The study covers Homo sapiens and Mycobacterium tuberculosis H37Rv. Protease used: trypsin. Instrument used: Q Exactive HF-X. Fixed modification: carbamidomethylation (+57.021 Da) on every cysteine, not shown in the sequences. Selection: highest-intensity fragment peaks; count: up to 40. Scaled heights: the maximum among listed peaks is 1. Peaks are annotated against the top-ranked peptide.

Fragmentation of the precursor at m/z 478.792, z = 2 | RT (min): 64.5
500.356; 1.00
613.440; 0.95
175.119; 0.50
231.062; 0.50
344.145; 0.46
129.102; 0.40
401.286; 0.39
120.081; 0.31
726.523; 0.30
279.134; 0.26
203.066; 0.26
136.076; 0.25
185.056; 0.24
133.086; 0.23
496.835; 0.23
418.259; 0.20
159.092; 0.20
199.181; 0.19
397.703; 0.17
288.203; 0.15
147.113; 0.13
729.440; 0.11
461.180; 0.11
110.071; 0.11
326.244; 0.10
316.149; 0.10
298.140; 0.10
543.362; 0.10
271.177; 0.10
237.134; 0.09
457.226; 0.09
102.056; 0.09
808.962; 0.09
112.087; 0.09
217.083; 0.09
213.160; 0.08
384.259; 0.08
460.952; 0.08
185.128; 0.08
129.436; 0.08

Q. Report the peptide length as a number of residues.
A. Residue count: 8.

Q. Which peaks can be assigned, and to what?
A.
* 175.119 = y1
* 288.203 = y2
* 401.286 = y3
* 500.356 = y4
* 613.440 = y5
* 726.523 = y6
* 231.062 = b2
* 344.145 = b3
* 457.226 = b4
* 271.177 = y2-17
* 384.259 = y3-17
* 203.066 = a2
* 316.149 = a3
* 213.160 = internal-LV
* 326.244 = internal-LLV
* 112.087 = imm R-17

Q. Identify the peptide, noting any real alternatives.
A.
1) DDLLVLLR - 99%

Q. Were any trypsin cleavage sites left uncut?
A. None.